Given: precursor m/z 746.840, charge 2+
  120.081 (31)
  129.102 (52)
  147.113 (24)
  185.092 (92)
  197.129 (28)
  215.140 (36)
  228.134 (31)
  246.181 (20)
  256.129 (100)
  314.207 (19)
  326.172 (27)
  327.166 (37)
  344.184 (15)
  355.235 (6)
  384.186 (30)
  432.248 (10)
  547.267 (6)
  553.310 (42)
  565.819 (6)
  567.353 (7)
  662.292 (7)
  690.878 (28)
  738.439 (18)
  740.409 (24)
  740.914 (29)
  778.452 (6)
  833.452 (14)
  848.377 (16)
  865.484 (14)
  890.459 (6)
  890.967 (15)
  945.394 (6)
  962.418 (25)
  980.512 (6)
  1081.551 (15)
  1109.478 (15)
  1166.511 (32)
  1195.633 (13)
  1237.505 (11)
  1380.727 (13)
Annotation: [(256.129, "b3"), (185.092, "b2"), (129.102, "y1-H2O"), (327.166, "b4"), (1166.511, "y10"), (228.134, "a3"), (120.081, "imm. F"), (384.186, "b5"), (962.418, "y8"), (147.113, "y1"), (246.181, "y2"), (848.377, "y7"), (1109.478, "y9"), (344.184, "y3-NH3"), (432.248, "y4"), (662.292, "y6"), (945.394, "y8-NH3"), (547.267, "y5")]
Peptide matches:
- (ac)-AAAAGFNWDDADVK | very strong, 99%
PTMs: acetylation on the N-terminus; Chemical formula: C66H93N17O23; From protein: Tubulin polymerization-promoting protein homolog (tppp-1, P91127); Position in protein: 2-15; Taxon: Caenorhabditis elegans; Order not fixed by the main ion series: A1-A2, A11-D12

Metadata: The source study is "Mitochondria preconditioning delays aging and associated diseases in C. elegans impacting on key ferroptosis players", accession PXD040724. The sample under study is from Caenorhabditis elegans. About 4000 worms per sample lysed with a TissueLyser II, in-solution tryptic digestion, micro-SPE clean-up, LC-MS/MS on a Q Exactive. The sample: material: whole worms; extract: tryptic digest of worm lysate. For digestion, trypsin was used. The instrument was Q Exactive.